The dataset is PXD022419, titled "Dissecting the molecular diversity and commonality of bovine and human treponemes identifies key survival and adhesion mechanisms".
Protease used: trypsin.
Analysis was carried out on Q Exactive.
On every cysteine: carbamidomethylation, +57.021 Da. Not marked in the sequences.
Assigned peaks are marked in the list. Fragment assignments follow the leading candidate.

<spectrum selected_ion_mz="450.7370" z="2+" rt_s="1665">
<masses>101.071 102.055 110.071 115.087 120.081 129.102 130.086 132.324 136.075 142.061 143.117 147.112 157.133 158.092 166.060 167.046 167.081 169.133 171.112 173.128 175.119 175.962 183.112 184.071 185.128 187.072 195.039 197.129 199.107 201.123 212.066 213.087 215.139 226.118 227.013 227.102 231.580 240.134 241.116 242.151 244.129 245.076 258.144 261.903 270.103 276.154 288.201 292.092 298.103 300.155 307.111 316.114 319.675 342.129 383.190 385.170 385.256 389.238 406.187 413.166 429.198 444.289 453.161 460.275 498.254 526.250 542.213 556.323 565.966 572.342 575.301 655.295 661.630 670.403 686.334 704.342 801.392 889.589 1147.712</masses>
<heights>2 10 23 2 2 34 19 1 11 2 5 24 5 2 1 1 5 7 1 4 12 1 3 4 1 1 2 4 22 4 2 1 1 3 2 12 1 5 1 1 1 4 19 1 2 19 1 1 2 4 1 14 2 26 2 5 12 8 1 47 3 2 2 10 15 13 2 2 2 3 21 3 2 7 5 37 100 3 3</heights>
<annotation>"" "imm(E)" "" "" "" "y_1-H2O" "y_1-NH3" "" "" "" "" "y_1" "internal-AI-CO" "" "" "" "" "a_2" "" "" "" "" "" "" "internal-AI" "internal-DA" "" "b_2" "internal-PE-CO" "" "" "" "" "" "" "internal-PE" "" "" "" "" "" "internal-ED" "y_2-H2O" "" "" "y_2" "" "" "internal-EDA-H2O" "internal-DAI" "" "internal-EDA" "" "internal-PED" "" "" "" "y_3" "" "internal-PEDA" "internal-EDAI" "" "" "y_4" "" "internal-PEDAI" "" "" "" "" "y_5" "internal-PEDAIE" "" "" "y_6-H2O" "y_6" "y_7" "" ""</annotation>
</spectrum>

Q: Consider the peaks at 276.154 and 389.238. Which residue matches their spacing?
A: Gap: 113.084 | Match: leucine or isoleucine (L/I) | Residue mass: 113.084

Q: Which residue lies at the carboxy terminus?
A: K, that is, lysine.

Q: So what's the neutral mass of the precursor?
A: M = (m/z − 1.00728) × 2 = 899.459 Da.

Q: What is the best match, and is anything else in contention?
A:
* VPEDAIEK	very high

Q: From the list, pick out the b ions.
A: b2.

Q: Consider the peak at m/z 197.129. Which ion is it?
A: m/z 197.129 is assigned as b_2, that is, the first 2 residues (VP), charge 1+.

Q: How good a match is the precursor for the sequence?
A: The computed m/z is 450.7373; the error is therefore -0.6 ppm.